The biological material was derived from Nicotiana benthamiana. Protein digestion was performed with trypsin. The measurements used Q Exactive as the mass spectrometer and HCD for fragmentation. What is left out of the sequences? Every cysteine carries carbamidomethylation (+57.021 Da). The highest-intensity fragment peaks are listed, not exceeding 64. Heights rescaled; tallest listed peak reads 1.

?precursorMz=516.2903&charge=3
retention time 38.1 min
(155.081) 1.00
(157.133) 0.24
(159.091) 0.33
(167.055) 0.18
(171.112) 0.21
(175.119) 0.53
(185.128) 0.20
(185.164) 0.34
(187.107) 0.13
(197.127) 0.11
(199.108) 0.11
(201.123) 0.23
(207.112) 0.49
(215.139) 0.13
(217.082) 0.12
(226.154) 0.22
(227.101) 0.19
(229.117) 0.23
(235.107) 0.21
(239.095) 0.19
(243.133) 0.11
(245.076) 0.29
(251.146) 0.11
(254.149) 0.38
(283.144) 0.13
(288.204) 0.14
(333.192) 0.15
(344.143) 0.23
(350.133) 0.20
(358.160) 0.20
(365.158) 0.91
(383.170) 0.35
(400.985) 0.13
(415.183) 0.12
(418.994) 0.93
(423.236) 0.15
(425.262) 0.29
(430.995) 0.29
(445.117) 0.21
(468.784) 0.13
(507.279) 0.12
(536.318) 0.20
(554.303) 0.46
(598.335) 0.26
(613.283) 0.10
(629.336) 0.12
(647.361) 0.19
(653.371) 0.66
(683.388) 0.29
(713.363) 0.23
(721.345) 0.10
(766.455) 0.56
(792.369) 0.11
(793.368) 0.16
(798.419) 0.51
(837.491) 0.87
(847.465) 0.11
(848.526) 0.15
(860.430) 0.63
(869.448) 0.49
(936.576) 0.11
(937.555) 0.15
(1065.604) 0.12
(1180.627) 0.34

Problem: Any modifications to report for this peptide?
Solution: No, none to report.

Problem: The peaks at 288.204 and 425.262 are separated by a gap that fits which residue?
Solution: It works out to 137.058, which fits histidine (H) (residue mass 137.059).

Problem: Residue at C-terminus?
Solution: R (arginine).

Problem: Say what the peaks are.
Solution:
b2	155.081
y1	175.119
a3	226.154
b3	254.149
y2	288.204
internal-DEV	344.143
internal-IDE	358.160
internal-DEVA	415.183
y3	425.262
y8++	468.784
y4	554.303
y11++	647.361
y5	653.371
y6	766.455
y7	837.491
y9	1065.604
y10	1180.627

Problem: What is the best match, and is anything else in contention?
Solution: GPVIDEVALVEHLR
Assignment confidence: high
Not ruled out: n/a

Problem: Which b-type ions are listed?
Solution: b2 and b3.